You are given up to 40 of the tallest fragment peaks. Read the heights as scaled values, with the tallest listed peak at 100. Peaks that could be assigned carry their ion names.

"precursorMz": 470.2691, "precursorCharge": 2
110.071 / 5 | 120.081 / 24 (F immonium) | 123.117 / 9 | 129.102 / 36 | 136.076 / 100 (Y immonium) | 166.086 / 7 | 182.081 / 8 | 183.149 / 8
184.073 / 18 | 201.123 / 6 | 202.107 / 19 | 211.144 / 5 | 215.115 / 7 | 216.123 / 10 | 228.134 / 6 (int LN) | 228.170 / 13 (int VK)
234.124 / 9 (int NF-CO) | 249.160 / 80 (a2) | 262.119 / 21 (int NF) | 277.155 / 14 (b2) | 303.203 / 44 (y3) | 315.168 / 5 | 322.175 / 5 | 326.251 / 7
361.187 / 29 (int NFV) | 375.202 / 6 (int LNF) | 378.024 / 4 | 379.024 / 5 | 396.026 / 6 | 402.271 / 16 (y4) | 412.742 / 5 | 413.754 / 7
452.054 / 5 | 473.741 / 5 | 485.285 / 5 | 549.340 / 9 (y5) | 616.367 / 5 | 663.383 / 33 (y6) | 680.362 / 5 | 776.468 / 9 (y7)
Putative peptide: YLNFVKGV [99%]
Modified residues: none
Molecular formula: C46H70N10O11
Calculated mass: 938.5226 Da
Explained intensity: 67%
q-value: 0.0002
From protein: Endoplasmin (HSP90B1, P14625)
Residues: 429-436
Order taken from the database: K6-V8

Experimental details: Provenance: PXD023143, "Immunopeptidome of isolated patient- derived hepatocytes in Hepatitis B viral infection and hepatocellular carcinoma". In terms of species, the sample is from Homo sapiens. Sample details: extract: HLA-I bound peptides (immunoprecipitation). Take into account that no protease digestion was applied to these peptides. Spectra from Orbitrap Fusion Lumos, fragmentation method HCD.